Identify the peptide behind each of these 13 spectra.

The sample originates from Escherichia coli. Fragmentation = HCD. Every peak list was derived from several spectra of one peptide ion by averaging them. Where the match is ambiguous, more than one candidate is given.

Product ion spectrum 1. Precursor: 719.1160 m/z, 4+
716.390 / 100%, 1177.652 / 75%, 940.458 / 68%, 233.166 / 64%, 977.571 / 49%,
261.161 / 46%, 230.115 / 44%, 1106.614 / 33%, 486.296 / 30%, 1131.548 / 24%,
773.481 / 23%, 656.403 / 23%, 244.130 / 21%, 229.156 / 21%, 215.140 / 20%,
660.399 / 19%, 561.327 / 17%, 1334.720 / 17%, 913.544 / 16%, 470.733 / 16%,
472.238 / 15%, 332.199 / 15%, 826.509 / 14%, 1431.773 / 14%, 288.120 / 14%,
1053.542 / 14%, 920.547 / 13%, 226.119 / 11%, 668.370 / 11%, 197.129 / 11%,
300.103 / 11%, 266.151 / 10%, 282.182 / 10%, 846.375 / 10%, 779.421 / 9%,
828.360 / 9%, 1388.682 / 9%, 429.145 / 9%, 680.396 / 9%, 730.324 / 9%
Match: EGMELTQGPVTGELPPALLPIEEHGMK (highly likely, 90%)
Explained peaks: 472.238 = y4 | 730.324 = y6 | 940.458 = y8 | 470.733 = y8²⁺ | 1053.542 = y9 | 1334.720 = y12 | 1431.773 = y13 | 716.390 = y13²⁺ | 846.375 = b8 | 300.103 = b3-H2O | 429.145 = b4-H2O | 828.360 = b8-H2O | 266.151 = internal-PPA | 282.182 = internal-PAL | 288.120 = internal-TGE

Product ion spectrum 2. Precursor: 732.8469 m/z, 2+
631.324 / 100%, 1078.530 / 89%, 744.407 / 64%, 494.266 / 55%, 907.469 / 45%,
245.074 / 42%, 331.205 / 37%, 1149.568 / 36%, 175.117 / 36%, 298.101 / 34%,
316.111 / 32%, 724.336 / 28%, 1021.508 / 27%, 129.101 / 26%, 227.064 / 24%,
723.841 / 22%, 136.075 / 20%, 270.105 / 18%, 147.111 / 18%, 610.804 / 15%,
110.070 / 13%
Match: EDAAGNYIHYGVR (almost certain, 99%)
Explained peaks: 175.117 = y1 | 331.205 = y3 | 494.266 = y4 | 631.324 = y5 | 744.407 = y6 | 907.469 = y7 | 1021.508 = y8 | 1078.530 = y9 | 1149.568 = y10 | 610.804 = y11²⁺ | 245.074 = b2 | 316.111 = b3 | 227.064 = b2-H2O | 298.101 = b3-H2O | 110.070 = immonium H | 136.075 = immonium Y

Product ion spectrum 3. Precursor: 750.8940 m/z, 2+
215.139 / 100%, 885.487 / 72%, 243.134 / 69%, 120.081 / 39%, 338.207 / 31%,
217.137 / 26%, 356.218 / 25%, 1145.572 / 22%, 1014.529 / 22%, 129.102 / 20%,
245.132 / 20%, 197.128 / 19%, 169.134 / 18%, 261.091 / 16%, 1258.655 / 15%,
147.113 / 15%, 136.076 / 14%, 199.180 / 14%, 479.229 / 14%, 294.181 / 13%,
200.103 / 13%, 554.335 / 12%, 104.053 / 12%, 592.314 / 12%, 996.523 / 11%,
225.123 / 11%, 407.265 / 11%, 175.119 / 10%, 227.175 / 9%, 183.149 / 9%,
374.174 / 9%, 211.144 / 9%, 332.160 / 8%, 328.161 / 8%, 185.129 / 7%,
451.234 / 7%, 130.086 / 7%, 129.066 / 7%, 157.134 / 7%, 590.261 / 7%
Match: EILMEPSFFLFK (almost certain, 99%)
Explained peaks: 147.113 = y1 | 294.181 = y2 | 407.265 = y3 | 554.335 = y4 | 885.487 = y7 | 1014.529 = y8 | 1145.572 = y9 | 1258.655 = y10 | 243.134 = b2 | 356.218 = b3 | 129.102 = y1-H2O | 130.086 = y1-NH3 | 996.523 = y8-H2O | 225.123 = b2-H2O | 338.207 = b3-H2O | 215.139 = a2 | 199.180 = internal-IL-CO | 217.137 = internal-LM-CO | 227.175 = internal-IL | 245.132 = internal-LM | 261.091 = internal-ME | 332.160 = internal-PSF | 374.174 = internal-LME | 479.229 = internal-PSFF | 592.314 = internal-PSFFL | 104.053 = immonium M | 120.081 = immonium F

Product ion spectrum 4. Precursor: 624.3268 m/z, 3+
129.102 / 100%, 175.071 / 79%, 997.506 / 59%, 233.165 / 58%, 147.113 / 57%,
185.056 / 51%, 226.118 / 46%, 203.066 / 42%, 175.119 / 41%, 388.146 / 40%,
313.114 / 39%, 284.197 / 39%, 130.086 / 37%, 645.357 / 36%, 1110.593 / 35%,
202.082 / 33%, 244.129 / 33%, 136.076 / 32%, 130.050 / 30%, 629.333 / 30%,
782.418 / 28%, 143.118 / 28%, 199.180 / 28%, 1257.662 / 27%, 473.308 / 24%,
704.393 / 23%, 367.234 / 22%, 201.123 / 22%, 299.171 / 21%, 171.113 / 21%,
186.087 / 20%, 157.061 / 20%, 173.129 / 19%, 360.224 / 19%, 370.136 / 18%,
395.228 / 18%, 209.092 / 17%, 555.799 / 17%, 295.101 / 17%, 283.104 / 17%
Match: DSQGLIFLTNHGDLVNK (almost certain, 99%)
Explained peaks: 147.113 = y1 | 360.224 = y3 | 473.308 = y4 | 645.357 = y6 | 782.418 = y7 | 997.506 = y9 | 1110.593 = y10 | 555.799 = y10²⁺ | 1257.662 = y11 | 629.333 = y11²⁺ | 203.066 = b2 | 388.146 = b4 | 129.102 = y1-H2O | 130.086 = y1-NH3 | 244.129 = y2-NH3 | 185.056 = b2-H2O | 313.114 = b3-H2O | 370.136 = b4-H2O | 175.071 = a2 | 143.118 = internal-GL-CO | 171.113 = internal-GL | 186.087 = internal-QG | 284.197 = internal-GLI | 299.171 = internal-QGL

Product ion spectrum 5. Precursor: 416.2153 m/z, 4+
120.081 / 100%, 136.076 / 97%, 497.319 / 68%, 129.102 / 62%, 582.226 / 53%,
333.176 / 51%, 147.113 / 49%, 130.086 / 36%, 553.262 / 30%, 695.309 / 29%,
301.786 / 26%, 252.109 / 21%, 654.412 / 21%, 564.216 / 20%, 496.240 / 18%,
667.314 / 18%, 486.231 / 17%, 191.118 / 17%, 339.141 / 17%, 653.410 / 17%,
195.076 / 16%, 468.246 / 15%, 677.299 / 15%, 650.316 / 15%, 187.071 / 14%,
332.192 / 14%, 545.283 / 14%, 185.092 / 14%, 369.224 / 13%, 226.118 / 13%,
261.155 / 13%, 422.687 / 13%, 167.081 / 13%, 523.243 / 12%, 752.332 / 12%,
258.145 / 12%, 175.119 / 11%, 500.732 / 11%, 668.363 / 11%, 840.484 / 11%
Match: DPNPHVRPVPGYGEK (highly likely, 90%)
Explained peaks: 147.113 = y1 | 333.176 = y3 | 496.240 = y4 | 553.262 = y5 | 650.316 = y6 | 668.363 = y12²⁺ | 129.102 = y1-H2O | 130.086 = y1-NH3 | 258.145 = y2-H2O | 195.076 = b2-H2O | 185.092 = a2 | 545.283 = internal-PNPHV | 136.076 = immonium Y

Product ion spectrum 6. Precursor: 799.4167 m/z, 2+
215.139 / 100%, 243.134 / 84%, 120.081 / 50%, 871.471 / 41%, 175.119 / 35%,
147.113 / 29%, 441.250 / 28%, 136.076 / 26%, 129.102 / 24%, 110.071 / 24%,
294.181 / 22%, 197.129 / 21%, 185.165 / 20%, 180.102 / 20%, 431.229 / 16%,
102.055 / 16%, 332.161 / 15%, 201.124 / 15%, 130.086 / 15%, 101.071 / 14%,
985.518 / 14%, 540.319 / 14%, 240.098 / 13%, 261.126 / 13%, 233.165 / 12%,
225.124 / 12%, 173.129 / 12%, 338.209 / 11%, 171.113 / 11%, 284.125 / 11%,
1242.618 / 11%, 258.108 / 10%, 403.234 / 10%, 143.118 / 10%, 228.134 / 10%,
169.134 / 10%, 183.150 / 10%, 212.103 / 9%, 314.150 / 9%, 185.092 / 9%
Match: ELLEQNPSFVFFK (almost certain, 99%)
Explained peaks: 147.113 = y1 | 294.181 = y2 | 441.250 = y3 | 540.319 = y4 | 871.471 = y7 | 985.518 = y8 | 1242.618 = y10 | 243.134 = b2 | 129.102 = y1-H2O | 130.086 = y1-NH3 | 225.124 = b2-H2O | 338.209 = b3-H2O | 102.055 = a1 | 215.139 = a2 | 185.092 = internal-PS | 212.103 = internal-NP | 240.098 = internal-EQ-H2O | 258.108 = internal-EQ | 314.150 = internal-PSF-H2O | 332.161 = internal-PSF | 431.229 = internal-PSFV | 101.071 = immonium Q | 120.081 = immonium F

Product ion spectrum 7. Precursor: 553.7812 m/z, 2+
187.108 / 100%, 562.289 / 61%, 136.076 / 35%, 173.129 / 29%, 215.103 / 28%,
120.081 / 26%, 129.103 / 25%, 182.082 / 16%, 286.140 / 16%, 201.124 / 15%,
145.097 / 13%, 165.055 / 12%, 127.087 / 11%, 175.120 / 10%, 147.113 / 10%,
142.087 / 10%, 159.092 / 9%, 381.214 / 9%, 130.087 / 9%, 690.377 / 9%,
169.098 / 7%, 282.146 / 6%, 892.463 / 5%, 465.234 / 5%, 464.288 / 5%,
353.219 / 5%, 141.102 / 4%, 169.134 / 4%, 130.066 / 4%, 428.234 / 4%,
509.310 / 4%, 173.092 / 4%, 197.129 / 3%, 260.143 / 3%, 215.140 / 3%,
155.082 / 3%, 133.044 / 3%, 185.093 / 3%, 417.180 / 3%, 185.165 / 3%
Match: DVAMKPPSVY (almost certain, 99%)
Explained peaks: 182.082 = y1 | 465.234 = y4 | 562.289 = y5 | 690.377 = y6 | 892.463 = y8 | 215.103 = b2 | 286.140 = b3 | 417.180 = b4 | 187.108 = a2 | 185.093 = internal-PS | 260.143 = internal-MK | 282.146 = internal-PPS | 381.214 = internal-PPSV | 428.234 = internal-AMKP | 136.076 = immonium Y

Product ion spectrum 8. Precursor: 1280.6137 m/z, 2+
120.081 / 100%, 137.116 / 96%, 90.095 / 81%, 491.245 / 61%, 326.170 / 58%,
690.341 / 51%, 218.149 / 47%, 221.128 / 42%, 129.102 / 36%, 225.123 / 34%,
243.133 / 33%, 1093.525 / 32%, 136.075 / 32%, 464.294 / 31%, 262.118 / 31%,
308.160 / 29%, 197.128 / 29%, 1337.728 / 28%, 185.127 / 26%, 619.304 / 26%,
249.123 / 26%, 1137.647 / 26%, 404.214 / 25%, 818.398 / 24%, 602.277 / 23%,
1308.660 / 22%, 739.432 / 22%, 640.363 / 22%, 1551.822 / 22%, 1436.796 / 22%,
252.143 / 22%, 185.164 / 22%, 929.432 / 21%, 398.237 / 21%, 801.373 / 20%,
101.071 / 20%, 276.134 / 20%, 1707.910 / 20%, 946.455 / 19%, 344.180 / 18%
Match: ELTFNTDFGDLTLFQQAQSGEAK (highly likely, 90%)
Explained peaks: 218.149 = y2 | 404.214 = y4 | 619.304 = y6 | 690.341 = y7 | 818.398 = y8 | 946.455 = y9 | 1093.525 = y10 | 243.133 = b2 | 344.180 = b3 | 491.245 = b4 | 129.102 = y1-H2O | 602.277 = y6-NH3 | 801.373 = y8-NH3 | 929.432 = y9-NH3 | 225.123 = b2-H2O | 326.170 = b3-H2O | 221.128 = internal-TF-CO | 249.123 = internal-TF | 262.118 = internal-FN | 276.134 = internal-FQ | 101.071 = immonium Q | 120.081 = immonium F

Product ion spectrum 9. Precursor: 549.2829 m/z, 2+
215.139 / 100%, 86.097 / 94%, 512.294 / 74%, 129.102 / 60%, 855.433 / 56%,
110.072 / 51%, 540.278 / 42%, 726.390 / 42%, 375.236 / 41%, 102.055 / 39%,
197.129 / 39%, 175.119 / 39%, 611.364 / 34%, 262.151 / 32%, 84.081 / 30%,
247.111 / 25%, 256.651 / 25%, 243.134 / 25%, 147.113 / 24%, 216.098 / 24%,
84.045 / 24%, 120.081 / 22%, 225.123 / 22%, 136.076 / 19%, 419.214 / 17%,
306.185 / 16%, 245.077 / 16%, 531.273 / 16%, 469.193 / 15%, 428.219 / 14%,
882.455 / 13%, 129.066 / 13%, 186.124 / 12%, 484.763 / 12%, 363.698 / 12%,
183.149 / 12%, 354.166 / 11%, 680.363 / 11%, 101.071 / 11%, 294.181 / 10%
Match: ELEDVHLSR (almost certain, 99%)
Explained peaks: 175.119 = y1 | 262.151 = y2 | 375.236 = y3 | 512.294 = y4 | 256.651 = y4²⁺ | 611.364 = y5 | 306.185 = y5²⁺ | 726.390 = y6 | 363.698 = y6²⁺ | 855.433 = y7 | 428.219 = y7²⁺ | 484.763 = y8²⁺ | 243.134 = b2 | 419.214 = y7-H2O²⁺ | 225.123 = b2-H2O | 354.166 = b3-H2O | 469.193 = b4-H2O | 102.055 = a1 | 215.139 = a2 | 540.278 = precursor-H2O²⁺ | 245.077 = internal-ED | 84.045 = immonium E-H2O | 86.097 = immonium L/I | 110.072 = immonium H

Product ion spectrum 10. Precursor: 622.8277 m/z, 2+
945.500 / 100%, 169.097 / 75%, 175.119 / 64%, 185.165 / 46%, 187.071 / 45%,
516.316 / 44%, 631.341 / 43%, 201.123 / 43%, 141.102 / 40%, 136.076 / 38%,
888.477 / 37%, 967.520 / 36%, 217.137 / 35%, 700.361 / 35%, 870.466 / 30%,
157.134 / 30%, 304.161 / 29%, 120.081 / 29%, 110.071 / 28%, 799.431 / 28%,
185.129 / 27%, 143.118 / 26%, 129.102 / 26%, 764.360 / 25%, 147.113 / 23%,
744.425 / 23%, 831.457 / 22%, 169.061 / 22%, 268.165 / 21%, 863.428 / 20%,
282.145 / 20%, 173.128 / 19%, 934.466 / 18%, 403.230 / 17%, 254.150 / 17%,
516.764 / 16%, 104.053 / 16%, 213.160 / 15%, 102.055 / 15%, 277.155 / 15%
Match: EGLGGSLDLVER (almost certain, 99%)
Explained peaks: 175.119 = y1 | 304.161 = y2 | 403.230 = y3 | 516.316 = y4 | 631.341 = y5 | 744.425 = y6 | 831.457 = y7 | 888.477 = y8 | 945.500 = y9 | 187.071 = b2 | 870.466 = y8-H2O | 169.061 = b2-H2O | 282.145 = b3-H2O | 102.055 = a1 | 173.128 = internal-SL-CO | 185.165 = internal-LV-CO | 201.123 = internal-SL | 213.160 = internal-LV

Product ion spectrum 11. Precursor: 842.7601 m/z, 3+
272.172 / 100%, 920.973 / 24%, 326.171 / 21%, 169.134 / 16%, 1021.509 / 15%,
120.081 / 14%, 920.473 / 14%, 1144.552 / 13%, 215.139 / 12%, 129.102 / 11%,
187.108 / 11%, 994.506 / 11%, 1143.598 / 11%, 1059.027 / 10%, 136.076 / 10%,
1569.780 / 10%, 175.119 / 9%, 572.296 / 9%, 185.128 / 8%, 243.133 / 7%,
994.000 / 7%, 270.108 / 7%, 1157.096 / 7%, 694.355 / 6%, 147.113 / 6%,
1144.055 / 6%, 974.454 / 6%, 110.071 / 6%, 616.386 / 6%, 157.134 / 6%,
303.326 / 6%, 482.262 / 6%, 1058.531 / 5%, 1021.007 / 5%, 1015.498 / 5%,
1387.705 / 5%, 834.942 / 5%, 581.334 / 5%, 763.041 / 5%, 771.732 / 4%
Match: DVPVEFPQGLGLVTIC[Carbamidomethyl]EREDPR (highly likely, 90%)
Explained peaks: 175.119 = y1 | 272.172 = y2 | 1387.705 = y11 | 694.355 = y11²⁺ | 920.473 = y16²⁺ | 994.000 = y17²⁺ | 1058.531 = y18²⁺ | 187.108 = a2 | 326.171 = internal-PVE | 120.081 = immonium F | 920.973 = y16²⁺ isotope | 994.506 = y17²⁺ isotope | 1059.027 = y18²⁺ isotope

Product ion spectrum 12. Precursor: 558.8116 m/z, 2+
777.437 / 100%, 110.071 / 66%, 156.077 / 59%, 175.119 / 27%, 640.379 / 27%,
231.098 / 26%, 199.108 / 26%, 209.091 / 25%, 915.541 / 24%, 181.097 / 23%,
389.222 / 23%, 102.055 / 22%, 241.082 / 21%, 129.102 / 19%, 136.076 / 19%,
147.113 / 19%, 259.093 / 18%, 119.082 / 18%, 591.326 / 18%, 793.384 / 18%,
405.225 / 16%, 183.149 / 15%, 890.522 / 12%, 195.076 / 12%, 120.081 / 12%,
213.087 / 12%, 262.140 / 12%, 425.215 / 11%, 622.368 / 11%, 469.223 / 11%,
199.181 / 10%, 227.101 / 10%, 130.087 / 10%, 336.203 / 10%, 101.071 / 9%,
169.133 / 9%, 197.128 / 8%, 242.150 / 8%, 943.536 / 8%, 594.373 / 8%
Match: EPIPVRPTAH (almost certain, 99%)
Explained peaks: 156.077 = y1 | 425.215 = y4 | 777.437 = y7 | 389.222 = y7²⁺ | 227.101 = b2 | 209.091 = b2-H2O | 943.536 = b9-H2O | 102.055 = a1 | 199.108 = a2 | 169.133 = internal-PV-CO | 197.128 = internal-PV | 622.368 = internal-PVRPTA | 110.071 = immonium H

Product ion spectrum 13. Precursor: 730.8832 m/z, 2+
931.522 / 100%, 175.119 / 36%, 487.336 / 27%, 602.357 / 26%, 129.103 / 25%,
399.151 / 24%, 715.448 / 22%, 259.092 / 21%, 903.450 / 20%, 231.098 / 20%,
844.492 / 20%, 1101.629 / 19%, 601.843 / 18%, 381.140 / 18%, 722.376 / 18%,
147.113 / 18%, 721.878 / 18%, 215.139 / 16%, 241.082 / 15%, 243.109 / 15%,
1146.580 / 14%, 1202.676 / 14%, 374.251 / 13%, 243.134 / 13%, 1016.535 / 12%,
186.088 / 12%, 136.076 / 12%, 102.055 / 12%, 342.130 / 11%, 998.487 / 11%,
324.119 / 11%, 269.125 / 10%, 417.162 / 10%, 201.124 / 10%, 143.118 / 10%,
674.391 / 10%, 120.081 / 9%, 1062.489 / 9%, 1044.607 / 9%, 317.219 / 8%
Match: EETGISELDIAKR (almost certain, 99%)
Explained peaks: 175.119 = y1 | 374.251 = y3 | 487.336 = y4 | 602.357 = y5 | 715.448 = y6 | 844.492 = y7 | 931.522 = y8 | 1044.607 = y9 | 1101.629 = y10 | 1202.676 = y11 | 601.843 = y11²⁺ | 259.092 = b2 | 417.162 = b4 | 241.082 = b2-H2O | 342.130 = b3-H2O | 399.151 = b4-H2O | 102.055 = a1 | 231.098 = a2 | 721.878 = precursor-H2O²⁺ | 722.376 = precursor-NH3²⁺ | 201.124 = internal-IS | 215.139 = internal-EL-CO | 243.134 = internal-EL